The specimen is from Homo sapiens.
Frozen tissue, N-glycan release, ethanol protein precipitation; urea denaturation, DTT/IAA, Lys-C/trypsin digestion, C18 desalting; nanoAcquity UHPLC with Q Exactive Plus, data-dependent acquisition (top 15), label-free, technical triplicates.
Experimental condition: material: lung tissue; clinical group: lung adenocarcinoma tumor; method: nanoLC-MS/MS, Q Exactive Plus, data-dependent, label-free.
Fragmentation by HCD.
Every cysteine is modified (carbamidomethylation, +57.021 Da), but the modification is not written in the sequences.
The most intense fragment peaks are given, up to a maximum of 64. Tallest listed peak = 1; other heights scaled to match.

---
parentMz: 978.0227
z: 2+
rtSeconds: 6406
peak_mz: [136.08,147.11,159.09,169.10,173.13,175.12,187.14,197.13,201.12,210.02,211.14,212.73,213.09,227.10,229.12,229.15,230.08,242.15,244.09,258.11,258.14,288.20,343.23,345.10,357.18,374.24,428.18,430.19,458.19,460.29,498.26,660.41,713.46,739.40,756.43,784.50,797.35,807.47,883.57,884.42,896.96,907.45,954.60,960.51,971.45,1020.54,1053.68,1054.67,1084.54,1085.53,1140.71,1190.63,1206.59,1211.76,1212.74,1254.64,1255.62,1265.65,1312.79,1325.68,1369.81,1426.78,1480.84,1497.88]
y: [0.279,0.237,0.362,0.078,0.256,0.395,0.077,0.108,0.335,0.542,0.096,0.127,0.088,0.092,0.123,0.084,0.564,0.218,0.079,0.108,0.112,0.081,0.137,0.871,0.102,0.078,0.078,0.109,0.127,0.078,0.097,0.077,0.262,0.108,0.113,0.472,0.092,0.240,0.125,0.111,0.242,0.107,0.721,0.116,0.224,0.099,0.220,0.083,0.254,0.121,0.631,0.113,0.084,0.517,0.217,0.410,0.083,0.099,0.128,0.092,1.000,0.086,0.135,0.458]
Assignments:
| m/z | ion |
|---|---|
| 175.12 | y1 |
| 201.12 | int(DI-CO) |
| 229.12 | int(DI) |
| 230.08 | b2 |
| 242.15 | int(IQ) |
| 258.14 | int(ASV) |
| 288.20 | y2 |
| 345.10 | b3 |
| 357.18 | int(DIQ) |
| 430.19 | a4 |
| 458.19 | b4 |
| 713.46 | y7 |
| 784.50 | y8 |
| 883.57 | y9 |
| 954.60 | y10 |
| 1053.68 | y11 |
| 1140.71 | y12 |
| 1211.76 | y13 |
| 1312.79 | y14 |
| 1369.81 | y15 |
| 1480.84 | y16-NH3 |
| 1497.88 | y16 |
Ranking:
* NDDIQGTASVAVAGILAALR, tentative
* NDDIQGTASVAVAGLLAALR, tentative
Measured neutral mass: 1954.031 Da